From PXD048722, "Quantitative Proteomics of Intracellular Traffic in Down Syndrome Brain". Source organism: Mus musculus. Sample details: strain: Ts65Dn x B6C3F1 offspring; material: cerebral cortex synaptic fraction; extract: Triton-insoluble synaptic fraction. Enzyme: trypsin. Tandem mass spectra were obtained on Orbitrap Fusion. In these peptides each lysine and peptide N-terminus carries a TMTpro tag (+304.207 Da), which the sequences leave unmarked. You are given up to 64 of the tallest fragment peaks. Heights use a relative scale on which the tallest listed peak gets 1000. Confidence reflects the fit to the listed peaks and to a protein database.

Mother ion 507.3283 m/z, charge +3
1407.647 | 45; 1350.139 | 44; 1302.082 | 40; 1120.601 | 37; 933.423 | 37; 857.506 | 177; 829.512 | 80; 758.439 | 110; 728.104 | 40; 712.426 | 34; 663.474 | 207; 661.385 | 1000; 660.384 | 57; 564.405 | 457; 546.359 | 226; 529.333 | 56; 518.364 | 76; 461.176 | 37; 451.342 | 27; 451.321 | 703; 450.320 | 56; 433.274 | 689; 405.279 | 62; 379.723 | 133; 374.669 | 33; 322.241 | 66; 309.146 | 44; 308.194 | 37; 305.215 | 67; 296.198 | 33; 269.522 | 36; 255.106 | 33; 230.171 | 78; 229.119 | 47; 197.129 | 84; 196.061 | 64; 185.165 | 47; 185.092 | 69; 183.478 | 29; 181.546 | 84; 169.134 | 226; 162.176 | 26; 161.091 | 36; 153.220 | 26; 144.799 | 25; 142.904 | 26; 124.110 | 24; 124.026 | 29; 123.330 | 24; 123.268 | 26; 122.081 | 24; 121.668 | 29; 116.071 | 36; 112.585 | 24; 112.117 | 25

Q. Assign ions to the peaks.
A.
169.13	int(PV-CO)
197.13	int(PV)
229.12	int(ID)
296.20	int(PVV)
305.22	cleaved tag
405.28	a(1)
433.27	b(1)
451.32	y(1)
518.36	a(2)
529.33	b(2)-NH3
546.36	b(2)
564.41	y(2)
661.39	b(3)
663.47	y(3)
758.44	b(4)
829.51	a(5)
857.51	b(5)

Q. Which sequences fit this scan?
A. QIDPVVLK 99%

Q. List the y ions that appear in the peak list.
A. y1, y2 and y3.